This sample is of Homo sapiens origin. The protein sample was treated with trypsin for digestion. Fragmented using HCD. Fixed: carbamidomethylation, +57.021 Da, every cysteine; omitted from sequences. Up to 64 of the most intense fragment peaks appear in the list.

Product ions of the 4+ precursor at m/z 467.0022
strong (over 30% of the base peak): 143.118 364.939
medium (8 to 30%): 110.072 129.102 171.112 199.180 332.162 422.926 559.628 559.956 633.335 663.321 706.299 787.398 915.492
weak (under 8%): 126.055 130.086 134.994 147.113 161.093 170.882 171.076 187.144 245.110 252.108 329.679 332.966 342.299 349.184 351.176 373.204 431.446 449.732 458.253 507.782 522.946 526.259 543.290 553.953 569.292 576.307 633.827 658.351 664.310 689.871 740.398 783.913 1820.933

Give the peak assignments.
y(1) = 147.113; y(3) = 373.204; y(5) = 658.351; y(5)^2 = 329.679; y(6) = 787.398; y(7) = 915.492; y(7)^2 = 458.253; y(8)^2 = 507.782; y(9)^2 = 576.307; y(10)^2 = 633.335; y(11)^2 = 689.871; y(12)^2 = 740.398; y(13)^2 = 783.913; y(13)^3 = 522.946; b(2) = 171.112; y(1)-18 = 129.102; y(1)-17 = 130.086; y(7)-17^2 = 449.732; a(2) = 143.118; int NH = 252.108; int NHV = 351.176; int KEER = 543.290; immonium H = 110.072

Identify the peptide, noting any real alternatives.
AVQSTINHVKEERPEK - confident

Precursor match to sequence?
The m/z should be 467.0023 in theory, so the error is -0.3 ppm.

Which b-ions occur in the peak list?
b2.

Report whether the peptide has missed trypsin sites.
The enzyme failed to cut after K10, giving a count of 1.

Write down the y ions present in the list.
y1, y3, y5, y6, y7, y8, y9, y10, y11, y12 and y13.